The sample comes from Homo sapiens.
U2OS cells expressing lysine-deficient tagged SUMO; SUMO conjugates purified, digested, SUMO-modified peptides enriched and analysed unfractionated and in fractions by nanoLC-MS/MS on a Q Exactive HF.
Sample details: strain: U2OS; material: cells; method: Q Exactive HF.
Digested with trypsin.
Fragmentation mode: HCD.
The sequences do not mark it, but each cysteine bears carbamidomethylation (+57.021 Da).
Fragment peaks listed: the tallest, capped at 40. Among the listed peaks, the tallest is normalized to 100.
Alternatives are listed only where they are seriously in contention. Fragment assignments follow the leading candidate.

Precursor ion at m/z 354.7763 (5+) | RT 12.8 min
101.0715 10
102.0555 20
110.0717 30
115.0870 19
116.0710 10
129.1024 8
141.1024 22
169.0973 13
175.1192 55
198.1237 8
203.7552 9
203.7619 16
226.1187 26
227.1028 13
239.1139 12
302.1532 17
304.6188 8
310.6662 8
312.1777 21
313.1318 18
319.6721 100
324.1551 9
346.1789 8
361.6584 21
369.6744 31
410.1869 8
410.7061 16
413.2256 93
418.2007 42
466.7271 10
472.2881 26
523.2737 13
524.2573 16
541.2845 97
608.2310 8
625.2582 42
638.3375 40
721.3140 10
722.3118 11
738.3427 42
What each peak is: 175.1192: y1 +R, 312.1777: y2 +H, 413.2256: y3 +T, 541.2845: y4 +Q, 638.3375: y5 +P, 319.6721: y5^2, 625.2582: b5, 313.1318: b5^2, 738.3427: b6 +L, 369.6744: b6^2, 418.2007: b7^2 +P, 466.7271: b8^2 +P, 523.2737: y4-H2O, 524.2573: y4-NH3, 310.6662: y5-H2O^2, 410.7061: y7-H2O^2, 608.2310: b5-NH3, 304.6188: b5-NH3^2, 721.3140: b6-NH3, 141.1024: internal AP-CO, 169.0973: internal AP, 198.1237: internal PQ-CO, 226.1187: internal PQ, 227.1028: internal PE, 239.1139: internal TH, 324.1551: internal PPE, 101.0715: immonium Q, 102.0555: immonium E, 110.0717: immonium H
Peptide candidates:
#1 KEDHDLPPEAPQTHR: very high, 99%
Chemical formula: C75H116N24O26
Calculated mass: 1768.8493 Da
Mass error: -2.3 ppm
Cleavages seen: 9 of 14
Observed mass: 1768.845 Da